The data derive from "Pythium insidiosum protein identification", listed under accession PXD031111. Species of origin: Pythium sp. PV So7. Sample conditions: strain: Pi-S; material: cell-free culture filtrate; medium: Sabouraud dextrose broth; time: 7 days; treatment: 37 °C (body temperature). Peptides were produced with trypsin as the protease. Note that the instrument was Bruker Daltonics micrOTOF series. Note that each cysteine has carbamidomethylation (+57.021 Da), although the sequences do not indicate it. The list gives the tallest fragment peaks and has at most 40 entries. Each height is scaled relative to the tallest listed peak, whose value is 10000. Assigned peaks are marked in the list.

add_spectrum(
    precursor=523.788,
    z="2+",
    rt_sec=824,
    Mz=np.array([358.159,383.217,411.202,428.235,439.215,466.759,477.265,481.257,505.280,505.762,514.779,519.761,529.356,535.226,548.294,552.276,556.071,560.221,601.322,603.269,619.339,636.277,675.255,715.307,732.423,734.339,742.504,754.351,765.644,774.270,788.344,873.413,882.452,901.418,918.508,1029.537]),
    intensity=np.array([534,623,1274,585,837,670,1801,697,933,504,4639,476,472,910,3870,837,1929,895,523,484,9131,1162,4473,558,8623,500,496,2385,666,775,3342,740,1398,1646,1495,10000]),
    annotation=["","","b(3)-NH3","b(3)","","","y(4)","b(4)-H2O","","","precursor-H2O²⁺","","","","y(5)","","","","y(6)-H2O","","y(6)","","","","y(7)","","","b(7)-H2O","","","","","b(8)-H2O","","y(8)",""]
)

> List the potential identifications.
QWLAASDKK
Reliability: firm
Other candidates: none

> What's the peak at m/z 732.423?
The peak at m/z 732.423 is the ion y(7), which here means the last 7 residues (LAASDKK), charge 1+.